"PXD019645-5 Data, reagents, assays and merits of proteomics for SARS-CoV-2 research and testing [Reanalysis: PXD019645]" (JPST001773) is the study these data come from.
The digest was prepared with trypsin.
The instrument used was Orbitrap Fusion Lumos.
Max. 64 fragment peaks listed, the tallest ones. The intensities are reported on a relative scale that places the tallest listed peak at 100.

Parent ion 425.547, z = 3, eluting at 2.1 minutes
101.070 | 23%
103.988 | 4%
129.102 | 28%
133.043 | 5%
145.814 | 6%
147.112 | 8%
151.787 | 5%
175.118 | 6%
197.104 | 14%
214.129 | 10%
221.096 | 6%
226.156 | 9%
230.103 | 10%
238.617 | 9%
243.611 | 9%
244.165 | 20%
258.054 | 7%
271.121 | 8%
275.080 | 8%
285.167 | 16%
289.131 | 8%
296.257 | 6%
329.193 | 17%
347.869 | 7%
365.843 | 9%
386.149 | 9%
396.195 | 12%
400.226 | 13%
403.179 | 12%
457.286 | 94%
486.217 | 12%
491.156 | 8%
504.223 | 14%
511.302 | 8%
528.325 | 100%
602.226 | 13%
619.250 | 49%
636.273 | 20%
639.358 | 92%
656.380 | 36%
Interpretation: KC(+57.02)NTDQAGRPK
Est. probability: 99%
Modifications: carbamidomethylation on C2
Calculated mass: 1273.6197 Da
Matched intensity: 80%
Bonds covered: 8 of 10
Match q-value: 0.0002
Neutral mass: 1273.619 Da
Stretches of unproven order: K1-C2, G8-R9
Assigned peaks: 147.112 [y1], 244.165 [y2], 457.286 [y4], 528.325 [y5], 656.380 [y6], 289.131 [b2], 403.179 [b3], 504.223 [b4], 619.250 [b5], 129.102 [y1-18], 226.156 [y2-18], 511.302 [y5-17], 639.358 [y6-17], 271.121 [b2-18], 386.149 [b3-17], 486.217 [b4-18], 243.611 [b4-18^2+], 602.226 [b5-17], 214.129 [internal GR], 275.080 [internal C(+57.02)N], 285.167 [internal AGR], 491.156 [internal C(+57.02)NTD], 101.070 [imm Q], 133.043 [imm C(cam)]